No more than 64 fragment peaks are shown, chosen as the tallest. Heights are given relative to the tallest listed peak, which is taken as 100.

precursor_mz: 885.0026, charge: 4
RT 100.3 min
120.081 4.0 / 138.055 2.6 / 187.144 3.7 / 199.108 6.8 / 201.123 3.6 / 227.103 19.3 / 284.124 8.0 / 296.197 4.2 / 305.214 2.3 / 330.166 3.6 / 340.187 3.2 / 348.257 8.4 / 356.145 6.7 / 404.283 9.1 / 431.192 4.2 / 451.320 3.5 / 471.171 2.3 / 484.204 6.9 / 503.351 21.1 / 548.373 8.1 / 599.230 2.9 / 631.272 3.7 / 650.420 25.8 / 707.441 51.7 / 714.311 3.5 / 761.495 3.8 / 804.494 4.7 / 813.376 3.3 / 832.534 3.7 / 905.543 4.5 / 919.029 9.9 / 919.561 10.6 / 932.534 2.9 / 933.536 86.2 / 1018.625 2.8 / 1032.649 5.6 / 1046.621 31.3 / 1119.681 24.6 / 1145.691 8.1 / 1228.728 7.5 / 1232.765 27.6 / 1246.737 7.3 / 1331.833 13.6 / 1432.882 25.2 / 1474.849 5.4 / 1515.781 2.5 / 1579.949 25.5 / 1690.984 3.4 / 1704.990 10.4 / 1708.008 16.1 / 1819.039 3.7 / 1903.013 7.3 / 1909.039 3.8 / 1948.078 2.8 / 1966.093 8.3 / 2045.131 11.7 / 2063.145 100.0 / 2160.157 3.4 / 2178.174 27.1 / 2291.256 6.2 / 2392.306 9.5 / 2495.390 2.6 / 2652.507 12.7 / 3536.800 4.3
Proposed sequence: (+304.21)-VVFGPELVTLDPEEQFTVLSLSAGRPK(+304.21) [firm, 99%]
Mods: a TMTpro tag on the N-terminus and a TMTpro tag on K27; Elemental formula: C150[13C]14H264N34[15N]4O47; Theoretical neutral mass: 3535.9787 Da; Error: +0.7 ppm; Matched intensity: 90%; Bond coverage: 25 of 26; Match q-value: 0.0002; From protein: Major vault protein (Mvp, Q62667); Organism: Rattus norvegicus; Order taken from the database: G24-R25
Peak assignments:
120.08,Imm-F
199.11,internal-PE-CO
201.12,internal-VT
227.10,internal-PE
284.12,internal-GPE
305.21,cleaved tag
330.17,internal-TLD
340.19,internal-PEL
356.15,internal-PEE
404.28,b1
431.19,internal-FGPE
451.32,y1
471.17,internal-DPEE
484.20,internal-PEEQ
503.35,b2
548.37,y2
631.27,internal-PEEQF
650.42,b3
707.44,b4
761.50,y4
804.49,b5
832.53,y5
905.54,a6
919.03,y14^2+
919.56,y6
933.54,b6
1018.63,a7
1032.65,y7
1046.62,b7
1119.68,y8
1145.69,b8
1228.73,b9-H2O
1232.77,y9
1246.74,b9
1331.83,y10
1432.88,y11
1474.85,b11
1579.95,y12
1690.98,y13-NH3
1708.01,y13
1819.04,y14-H2O
1948.08,y15-H2O
1966.09,y15
2045.13,y16-H2O
2063.15,y16
2160.16,y17-H2O
2178.17,y17
2291.26,y18
2392.31,y19

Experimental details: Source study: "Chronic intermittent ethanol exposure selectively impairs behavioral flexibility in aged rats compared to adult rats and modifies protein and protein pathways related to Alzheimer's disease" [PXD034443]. The sample is from Rattus norvegicus. The digesting enzyme was trypsin. Measurements were performed with Q Exactive HF as the instrument.